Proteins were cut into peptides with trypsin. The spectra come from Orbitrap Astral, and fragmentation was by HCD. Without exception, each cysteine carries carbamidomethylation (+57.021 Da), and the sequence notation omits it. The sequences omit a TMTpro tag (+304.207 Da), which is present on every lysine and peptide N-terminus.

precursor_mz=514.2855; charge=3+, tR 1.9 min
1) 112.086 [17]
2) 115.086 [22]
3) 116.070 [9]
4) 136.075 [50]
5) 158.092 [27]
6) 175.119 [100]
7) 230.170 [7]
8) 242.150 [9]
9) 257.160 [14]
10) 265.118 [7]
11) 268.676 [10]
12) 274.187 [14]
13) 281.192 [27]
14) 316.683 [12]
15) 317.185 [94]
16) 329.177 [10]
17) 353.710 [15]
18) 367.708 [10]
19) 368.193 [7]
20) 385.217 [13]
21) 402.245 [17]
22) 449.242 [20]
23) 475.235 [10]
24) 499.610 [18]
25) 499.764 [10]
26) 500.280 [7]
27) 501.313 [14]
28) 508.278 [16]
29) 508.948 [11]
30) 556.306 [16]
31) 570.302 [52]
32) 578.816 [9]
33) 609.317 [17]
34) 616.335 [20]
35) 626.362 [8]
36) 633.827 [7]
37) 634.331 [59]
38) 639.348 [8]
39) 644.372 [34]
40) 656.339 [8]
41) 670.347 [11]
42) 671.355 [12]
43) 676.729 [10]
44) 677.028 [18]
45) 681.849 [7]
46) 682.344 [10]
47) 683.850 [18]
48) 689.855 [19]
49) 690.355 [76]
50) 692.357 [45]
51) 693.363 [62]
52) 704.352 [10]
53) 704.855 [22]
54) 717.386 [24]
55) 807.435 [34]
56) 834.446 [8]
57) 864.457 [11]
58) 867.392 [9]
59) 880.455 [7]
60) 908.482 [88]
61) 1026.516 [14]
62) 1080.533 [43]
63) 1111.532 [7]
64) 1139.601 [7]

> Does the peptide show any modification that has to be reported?
No modifications to list.

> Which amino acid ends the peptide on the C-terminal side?
Arginine (R).

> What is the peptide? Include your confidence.
1. RGDTYELQVR: 99%

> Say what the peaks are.
175.119: y_1
317.185: b_3^2+
908.482: y_7
634.331: b_8^2+
570.302: b_7^2+
136.075: imm Y
1080.533: y_9
644.372: y_5
807.435: y_6
158.092: y_1-NH3
717.386: b_4-NH3
616.335: b_3-NH3
449.242: b_5^2+
112.086: imm R-NH3
402.245: y_3
508.278: p-H2O^3+
257.160: y_2-NH3
1026.516: b_6
501.313: b_2-NH3
274.187: y_2
385.217: y_3-NH3
367.708: b_4^2+
242.150: internal LQ
626.362: y_5-H2O
1139.601: b_7
265.118: internal TY
880.455: b_5-NH3

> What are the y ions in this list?
y1, y2, y3, y5, y6, y7 and y9.

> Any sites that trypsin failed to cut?
Yes; the enzyme missed 1, after R1.

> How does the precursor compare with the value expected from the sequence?
The calculated m/z equals 514.2849; accordingly, the error equals +1.1 ppm.